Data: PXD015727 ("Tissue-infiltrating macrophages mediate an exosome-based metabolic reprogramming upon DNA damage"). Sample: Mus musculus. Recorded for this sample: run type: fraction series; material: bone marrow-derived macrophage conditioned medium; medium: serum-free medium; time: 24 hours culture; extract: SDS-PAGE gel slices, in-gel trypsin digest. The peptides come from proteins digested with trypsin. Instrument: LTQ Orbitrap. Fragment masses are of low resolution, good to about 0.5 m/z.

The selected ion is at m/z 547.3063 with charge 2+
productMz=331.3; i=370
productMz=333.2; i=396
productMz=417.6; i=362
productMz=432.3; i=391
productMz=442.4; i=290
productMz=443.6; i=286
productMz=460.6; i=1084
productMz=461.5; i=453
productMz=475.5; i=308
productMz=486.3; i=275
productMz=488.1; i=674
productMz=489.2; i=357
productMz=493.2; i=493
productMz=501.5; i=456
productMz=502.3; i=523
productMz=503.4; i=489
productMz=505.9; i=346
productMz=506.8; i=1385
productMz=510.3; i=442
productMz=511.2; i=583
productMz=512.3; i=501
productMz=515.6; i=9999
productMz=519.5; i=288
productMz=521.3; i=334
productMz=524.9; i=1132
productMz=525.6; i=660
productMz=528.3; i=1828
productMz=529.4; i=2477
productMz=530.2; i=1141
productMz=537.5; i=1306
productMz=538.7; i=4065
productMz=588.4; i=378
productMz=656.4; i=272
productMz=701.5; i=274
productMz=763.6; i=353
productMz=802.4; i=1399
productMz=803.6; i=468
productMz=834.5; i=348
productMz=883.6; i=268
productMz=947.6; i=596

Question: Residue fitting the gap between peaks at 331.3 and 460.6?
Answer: Measured gap 129.3 versus residue mass 129.0: a match to glutamate (E).

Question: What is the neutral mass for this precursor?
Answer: 1092.598 Da, which is the difference m/z − 1.00728 multiplied by 2.

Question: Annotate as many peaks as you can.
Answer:
mz,ion
331.3,y3+
442.4,y4-H2O+
460.6,y4+
461.5,y4+ isotope
538.7,precursor-H2O++
588.4,y5+
701.5,y6+
763.6,b6+
802.4,y7+
803.6,y7+ isotope
834.5,b7+
947.6,b8+

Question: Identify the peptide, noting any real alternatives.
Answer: [+57.0215]-SM[+15.9949]TLKEAIK
P(correct): 0.85

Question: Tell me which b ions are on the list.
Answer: b6, b7 and b8.

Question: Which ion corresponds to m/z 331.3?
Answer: The peak at m/z 331.3 is assigned to y3+, which represents the last 3 residues (AIK), charge 1+.